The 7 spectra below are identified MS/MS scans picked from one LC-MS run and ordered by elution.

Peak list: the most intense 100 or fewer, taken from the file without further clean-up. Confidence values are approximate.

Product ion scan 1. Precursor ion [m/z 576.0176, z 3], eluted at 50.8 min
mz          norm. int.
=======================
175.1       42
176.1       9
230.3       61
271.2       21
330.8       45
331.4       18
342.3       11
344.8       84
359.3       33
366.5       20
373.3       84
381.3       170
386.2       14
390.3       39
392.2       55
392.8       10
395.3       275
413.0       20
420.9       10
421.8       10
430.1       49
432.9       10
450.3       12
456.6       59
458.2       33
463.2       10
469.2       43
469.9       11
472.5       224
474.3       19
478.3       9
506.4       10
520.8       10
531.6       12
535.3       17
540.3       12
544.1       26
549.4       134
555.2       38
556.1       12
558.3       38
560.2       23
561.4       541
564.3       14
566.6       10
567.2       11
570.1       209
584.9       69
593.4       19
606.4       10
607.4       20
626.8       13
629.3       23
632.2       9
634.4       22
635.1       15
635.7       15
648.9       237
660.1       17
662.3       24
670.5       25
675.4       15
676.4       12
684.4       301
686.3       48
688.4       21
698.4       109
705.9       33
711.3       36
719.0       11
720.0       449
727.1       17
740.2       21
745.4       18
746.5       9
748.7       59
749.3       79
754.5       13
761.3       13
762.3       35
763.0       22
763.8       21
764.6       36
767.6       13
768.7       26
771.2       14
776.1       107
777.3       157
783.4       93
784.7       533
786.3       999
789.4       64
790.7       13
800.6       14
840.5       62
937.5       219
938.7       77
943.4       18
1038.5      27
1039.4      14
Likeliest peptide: [+229.1629]-TK[+229.1629]TPGPGAQAALR [0.99]
Molecular formula: C70[13C]8H134N20[15N]2O21
Share of listed intensity explained: 42%
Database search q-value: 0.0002
Precursor neutral mass: 1725.031 Da
Peak labels: 175.1 y1, 359.3 y3, 558.3 y5, 629.3 y6, 686.3 y7, 783.4 y8, 392.2 y8^2, 840.5 y9, 937.5 y10, 469.2 y10^2, 1038.5 y11, 698.4 y12^2, 688.4 b2, 344.8 b2^2, 789.4 b3, 395.3 b3^2, 472.5 b5^2, 549.4 b7^2, 584.9 b8^2, 648.9 b9^2, 684.4 b10^2, 720.0 b11^2, 570.1 prec-18^3, 938.7 y10 iso1, 1039.4 y11 iso1

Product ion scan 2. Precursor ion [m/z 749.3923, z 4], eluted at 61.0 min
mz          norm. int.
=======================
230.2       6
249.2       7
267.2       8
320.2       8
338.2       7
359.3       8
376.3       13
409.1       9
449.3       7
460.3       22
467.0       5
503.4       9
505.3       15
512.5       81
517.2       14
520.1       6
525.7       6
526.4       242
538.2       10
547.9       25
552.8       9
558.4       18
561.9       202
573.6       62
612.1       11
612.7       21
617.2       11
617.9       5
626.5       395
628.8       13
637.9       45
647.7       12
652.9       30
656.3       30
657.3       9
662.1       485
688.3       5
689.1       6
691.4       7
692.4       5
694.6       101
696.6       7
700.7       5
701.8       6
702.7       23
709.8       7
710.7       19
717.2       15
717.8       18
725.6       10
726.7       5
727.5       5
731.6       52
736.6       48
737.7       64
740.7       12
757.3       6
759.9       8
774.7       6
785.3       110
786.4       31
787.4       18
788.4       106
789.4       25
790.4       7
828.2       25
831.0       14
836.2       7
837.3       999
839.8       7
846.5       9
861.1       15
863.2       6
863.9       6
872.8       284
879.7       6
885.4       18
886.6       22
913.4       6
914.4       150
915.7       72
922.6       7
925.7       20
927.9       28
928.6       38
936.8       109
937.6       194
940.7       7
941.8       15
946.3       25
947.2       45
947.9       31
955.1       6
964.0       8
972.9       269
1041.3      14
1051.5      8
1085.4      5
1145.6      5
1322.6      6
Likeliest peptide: [+229.1629]-ETPVEEHAEAPATEEK[+229.1629]PGEEK[+229.1629] [0.99]
Molecular formula: C121[13C]12H211N28[15N]3O46
Share of listed intensity explained: 73%
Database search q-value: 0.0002
Precursor neutral mass: 2993.540 Da
Peak labels: 573.6 y6^2, 637.9 y7^2, 837.3 y11^2, 872.8 y12^2, 936.8 y13^2, 972.9 y14^2, 694.6 y15^3, 460.3 b2, 656.3 b4, 785.3 b5, 914.4 b6, 526.4 b7^2, 561.9 b8^2, 626.5 b9^2, 662.1 b10^2, 925.7 b15^2, 927.9 y13-18^2, 652.9 b10-18^2, 788.4 y5 or y10^2, 657.3 b4 iso1, 786.4 b5 iso1

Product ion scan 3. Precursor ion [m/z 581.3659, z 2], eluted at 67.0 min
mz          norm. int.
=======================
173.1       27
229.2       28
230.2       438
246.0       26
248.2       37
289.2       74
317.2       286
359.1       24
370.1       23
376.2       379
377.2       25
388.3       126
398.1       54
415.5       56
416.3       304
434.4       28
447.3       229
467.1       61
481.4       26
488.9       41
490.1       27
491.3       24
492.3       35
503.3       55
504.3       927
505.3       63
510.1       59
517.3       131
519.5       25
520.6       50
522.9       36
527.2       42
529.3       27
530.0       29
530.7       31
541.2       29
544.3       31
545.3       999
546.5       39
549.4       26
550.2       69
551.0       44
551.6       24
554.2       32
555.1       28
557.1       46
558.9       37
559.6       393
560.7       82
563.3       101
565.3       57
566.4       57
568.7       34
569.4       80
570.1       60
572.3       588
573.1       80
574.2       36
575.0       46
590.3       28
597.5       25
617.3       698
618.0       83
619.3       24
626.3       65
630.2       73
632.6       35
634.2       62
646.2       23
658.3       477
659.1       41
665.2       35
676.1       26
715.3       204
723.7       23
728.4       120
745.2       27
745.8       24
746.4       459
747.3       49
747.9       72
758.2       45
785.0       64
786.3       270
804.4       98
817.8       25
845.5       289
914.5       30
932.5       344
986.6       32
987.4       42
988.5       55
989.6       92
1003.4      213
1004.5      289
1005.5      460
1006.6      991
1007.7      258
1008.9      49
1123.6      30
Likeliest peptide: [+229.1629]-SVELGAK[+229.1629] [0.99]
Molecular formula: C46[13C]8H94N10[15N]2O15
Share of listed intensity explained: 52%
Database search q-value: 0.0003
Precursor neutral mass: 1160.717 Da
Peak labels: 376.2 y1, 447.3 y2, 504.3 y3, 617.3 y4, 746.4 y5, 845.5 y6, 317.2 b1, 416.3 b2, 545.3 b3, 658.3 b4, 715.3 b5, 786.3 b6, 359.1 y1-17, 728.4 y5-18, 398.1 b2-18, 527.2 b3-18, 289.2 a1, 388.3 a2, 517.3 a3, 572.3 prec-18^2, 377.2 y1 iso1, 505.3 y3 iso1, 546.5 b3 iso1, 659.1 b4 iso1, 747.3 y5 iso1

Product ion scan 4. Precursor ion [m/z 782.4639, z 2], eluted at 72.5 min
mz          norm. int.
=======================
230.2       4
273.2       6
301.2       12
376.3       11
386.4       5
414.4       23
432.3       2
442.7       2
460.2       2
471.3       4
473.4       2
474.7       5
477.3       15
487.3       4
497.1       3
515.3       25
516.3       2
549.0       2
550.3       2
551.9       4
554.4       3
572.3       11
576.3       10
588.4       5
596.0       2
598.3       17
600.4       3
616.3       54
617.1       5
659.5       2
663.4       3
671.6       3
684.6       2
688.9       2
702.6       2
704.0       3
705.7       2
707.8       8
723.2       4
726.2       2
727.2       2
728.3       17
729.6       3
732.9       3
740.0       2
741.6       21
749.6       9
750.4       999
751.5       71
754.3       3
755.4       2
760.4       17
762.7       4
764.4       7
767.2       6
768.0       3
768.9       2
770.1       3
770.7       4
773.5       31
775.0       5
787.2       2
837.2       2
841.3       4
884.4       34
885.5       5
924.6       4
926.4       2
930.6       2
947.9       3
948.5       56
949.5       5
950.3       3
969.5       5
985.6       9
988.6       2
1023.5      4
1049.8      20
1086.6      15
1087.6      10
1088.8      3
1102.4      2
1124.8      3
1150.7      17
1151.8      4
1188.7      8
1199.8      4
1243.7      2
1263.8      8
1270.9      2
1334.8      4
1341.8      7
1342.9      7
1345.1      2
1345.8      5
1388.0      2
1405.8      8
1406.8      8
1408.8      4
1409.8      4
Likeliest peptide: [+229.1629]-ALTTPQM[+15.9949]VTK[+229.1629] [0.90]
Molecular formula: C63[13C]8H124N14[15N]2O20S
Share of listed intensity explained: 11%
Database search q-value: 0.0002
Precursor neutral mass: 1562.913 Da
Peak labels: 948.5 y6, 414.4 b2, 515.3 b3, 616.3 b4, 773.5 prec-18^2, 516.3 b3 iso1, 949.5 y6 iso1

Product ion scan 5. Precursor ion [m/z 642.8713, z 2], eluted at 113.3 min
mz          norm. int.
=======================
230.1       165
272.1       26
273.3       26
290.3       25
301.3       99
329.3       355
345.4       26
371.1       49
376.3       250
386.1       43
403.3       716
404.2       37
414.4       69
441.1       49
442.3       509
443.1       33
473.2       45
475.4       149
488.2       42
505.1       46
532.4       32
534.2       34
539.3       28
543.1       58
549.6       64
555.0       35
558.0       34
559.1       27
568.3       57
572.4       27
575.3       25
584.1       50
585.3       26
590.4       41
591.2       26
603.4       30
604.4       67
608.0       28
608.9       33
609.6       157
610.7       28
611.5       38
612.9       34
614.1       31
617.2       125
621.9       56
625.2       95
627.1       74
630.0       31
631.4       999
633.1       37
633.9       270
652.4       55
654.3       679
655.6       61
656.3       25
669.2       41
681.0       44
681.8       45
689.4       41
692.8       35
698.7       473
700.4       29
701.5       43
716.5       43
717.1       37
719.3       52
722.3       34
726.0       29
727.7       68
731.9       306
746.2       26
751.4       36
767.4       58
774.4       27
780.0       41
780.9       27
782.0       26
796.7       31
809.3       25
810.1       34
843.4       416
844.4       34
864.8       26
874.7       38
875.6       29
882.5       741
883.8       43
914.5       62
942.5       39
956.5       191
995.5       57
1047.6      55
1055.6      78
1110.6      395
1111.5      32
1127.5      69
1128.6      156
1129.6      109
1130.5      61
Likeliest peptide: [+229.1629]-VIPDLDLDR [0.99]
Molecular formula: C54[13C]4H98N13[15N]O18
Share of listed intensity explained: 55%
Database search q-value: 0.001
Precursor neutral mass: 1283.728 Da
Peak labels: 290.3 y2, 403.3 y3, 631.4 y5, 843.4 y7, 956.5 y8, 329.3 b1, 442.3 b2, 539.3 b3, 654.3 b4, 767.4 b5, 882.5 b6, 995.5 b7, 1110.6 b8, 272.1 y2-18, 301.3 a1, 414.4 a2, 633.9 prec-18^2, 404.2 y3 iso1, 443.1 b2 iso1, 844.4 y7 iso1, 1111.5 b8 iso1

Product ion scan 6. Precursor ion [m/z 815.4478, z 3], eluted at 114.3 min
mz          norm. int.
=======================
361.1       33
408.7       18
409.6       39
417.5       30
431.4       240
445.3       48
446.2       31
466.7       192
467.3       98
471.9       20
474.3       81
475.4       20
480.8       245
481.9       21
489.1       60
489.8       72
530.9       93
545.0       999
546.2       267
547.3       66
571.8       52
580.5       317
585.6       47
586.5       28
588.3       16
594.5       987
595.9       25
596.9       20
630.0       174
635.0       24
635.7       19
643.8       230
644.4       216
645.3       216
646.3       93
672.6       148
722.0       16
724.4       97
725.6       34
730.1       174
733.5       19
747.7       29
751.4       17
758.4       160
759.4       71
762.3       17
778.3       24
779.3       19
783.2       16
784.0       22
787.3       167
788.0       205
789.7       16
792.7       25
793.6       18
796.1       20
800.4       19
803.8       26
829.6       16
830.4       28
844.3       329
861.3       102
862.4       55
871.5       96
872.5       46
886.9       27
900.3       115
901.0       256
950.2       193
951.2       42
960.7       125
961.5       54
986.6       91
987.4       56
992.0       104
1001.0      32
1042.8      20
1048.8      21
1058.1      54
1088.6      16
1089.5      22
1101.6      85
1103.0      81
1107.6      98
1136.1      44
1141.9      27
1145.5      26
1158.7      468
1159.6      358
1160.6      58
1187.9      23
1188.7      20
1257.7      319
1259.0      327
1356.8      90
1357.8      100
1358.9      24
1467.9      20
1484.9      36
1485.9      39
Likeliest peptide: [+229.1629]-M[+15.9949]IPHHVQVVGDDLLVTNVGR [0.95]
Molecular formula: C104[13C]4H179N30[15N]O31S
Share of listed intensity explained: 58%
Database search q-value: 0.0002
Precursor neutral mass: 2443.322 Da
Peak labels: 445.3 y4, 758.4 y7, 871.5 y8, 986.6 y9, 1101.6 y10, 1158.7 y11, 1257.7 y12, 1356.8 y13, 1484.9 y14, 724.4 b4, 431.4 b5^2, 960.7 b6, 480.8 b6^2, 1088.6 b7, 545.0 b7^2, 1187.9 b8, 594.5 b8^2, 643.8 b9^2, 672.6 b10^2, 730.1 b11^2, 787.3 b12^2, 844.3 b13^2, 950.2 b15^2, 861.3 b5 or y16^2, 725.6 b4 iso1, 759.4 y7 iso1, 872.5 y8 iso1, 961.5 b6 iso1, 987.4 y9 iso1, 1159.6 y11 iso1, 1188.7 b8 iso1, 1485.9 y14 iso1

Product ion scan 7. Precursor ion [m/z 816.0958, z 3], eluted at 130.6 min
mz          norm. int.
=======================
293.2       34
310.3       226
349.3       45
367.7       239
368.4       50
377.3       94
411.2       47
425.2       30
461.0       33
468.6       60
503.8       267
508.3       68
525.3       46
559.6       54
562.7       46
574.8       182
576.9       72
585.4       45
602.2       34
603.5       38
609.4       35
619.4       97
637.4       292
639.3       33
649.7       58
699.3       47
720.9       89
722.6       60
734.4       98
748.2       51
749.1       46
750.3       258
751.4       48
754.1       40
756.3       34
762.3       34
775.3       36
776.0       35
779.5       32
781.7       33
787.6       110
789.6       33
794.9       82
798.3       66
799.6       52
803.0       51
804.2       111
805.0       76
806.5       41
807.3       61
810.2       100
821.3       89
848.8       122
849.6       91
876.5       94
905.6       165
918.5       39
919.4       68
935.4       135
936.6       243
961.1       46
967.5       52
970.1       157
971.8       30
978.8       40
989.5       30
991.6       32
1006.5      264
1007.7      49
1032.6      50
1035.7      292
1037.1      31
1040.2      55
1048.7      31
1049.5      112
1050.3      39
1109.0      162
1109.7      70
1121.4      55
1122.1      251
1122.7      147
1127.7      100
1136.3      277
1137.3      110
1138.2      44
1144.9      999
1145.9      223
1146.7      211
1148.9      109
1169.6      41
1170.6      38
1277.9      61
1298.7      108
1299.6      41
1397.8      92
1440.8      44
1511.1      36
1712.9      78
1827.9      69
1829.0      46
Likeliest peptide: [+229.1629]-FMEIANAYEVLSDDSK[+229.1629]R [0.99]
Molecular formula: C102[13C]8H174N24[15N]2O34S
Share of listed intensity explained: 48%
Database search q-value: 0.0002
Precursor neutral mass: 2445.266 Da
Peak labels: 619.4 y3, 310.3 y3^2, 734.4 y4, 367.7 y4^2, 936.6 y6, 1049.5 y7, 525.3 y7^2, 574.8 y8^2, 1277.9 y9, 639.3 y9^2, 1440.8 y10, 720.9 y10^2, 970.1 y15^2, 1035.7 y16^2, 377.3 b1, 508.3 b2, 637.4 b3, 750.3 b4, 821.3 b5, 935.4 b6, 1006.5 b7, 503.8 b7^2, 1169.6 b8, 585.4 b8^2, 1298.7 b9, 1397.8 b10, 799.6 b12^2, 1712.9 b13, 1827.9 b14, 919.4 y6-17, 1032.6 y7-17, 989.5 b7-17, 1127.7 b16-18^2, 349.3 a1, 609.4 a3, 905.6 y14^2 or b14-18^2, 810.2 prec-18^3, 751.4 b4 iso1, 1170.6 b8 iso1, 1299.6 b9 iso1, 1829.0 b14 iso1

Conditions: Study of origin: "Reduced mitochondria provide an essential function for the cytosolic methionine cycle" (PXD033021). This one is from Paratrimastix pyriformis. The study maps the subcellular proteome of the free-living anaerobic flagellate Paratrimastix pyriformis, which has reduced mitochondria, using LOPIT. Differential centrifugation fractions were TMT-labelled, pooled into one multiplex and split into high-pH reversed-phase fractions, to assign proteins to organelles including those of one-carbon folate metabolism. Sample conditions: material: cells; tmt channels: differential centrifugation subcellular fractions (LOPIT). Peptides were generated by digestion with trypsin. For these measurements the instrument was Orbitrap Fusion and fragmentation was done by CID. Fragments were measured at unit resolution, so match them within 0.5 m/z.